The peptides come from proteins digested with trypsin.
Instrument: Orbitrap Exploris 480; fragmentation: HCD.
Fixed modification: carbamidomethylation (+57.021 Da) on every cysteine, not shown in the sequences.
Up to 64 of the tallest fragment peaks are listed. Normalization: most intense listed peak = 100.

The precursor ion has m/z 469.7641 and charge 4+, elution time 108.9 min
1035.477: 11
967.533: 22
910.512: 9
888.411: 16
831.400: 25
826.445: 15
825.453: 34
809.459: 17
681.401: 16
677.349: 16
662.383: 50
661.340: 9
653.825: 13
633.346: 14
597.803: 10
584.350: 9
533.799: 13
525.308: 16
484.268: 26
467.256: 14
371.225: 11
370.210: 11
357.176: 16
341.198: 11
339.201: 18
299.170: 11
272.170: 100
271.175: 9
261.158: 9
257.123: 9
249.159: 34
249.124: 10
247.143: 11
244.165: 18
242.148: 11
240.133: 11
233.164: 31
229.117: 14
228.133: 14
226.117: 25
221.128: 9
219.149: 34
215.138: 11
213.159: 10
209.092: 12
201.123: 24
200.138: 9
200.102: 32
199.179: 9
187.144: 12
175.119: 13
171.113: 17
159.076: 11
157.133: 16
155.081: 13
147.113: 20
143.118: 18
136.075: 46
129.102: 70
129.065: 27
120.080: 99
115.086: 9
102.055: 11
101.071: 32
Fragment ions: {"y1": 147.11, "y3": 341.20, "y5": 525.31, "y7": 681.40, "y9": 809.46, "y10": 910.51, "y11": 967.53, "y11++": 484.27, "y12++": 533.80, "y15++": 633.35, "b2": 129.07, "b3": 200.10, "b5": 370.21, "y1-H2O": 129.10, "a2": 101.07, "AVG internal": 228.13, "AIG internal": 242.15, "GAAV internal": 299.17}
Ranking:
1. GAAIGAAVGAAVGTGAGVAIGHK: very strong
Modifications: none | Mass error: -2.8 ppm | Cleavages seen: 12 of 22 | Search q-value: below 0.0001 | Precursor neutral mass: 1875.027 Da | Residues the ladder does not order: G1-A2, I4-G5, A6-V8, G9-A11, G15-A16, G17-V18, A19-I20, G21-H22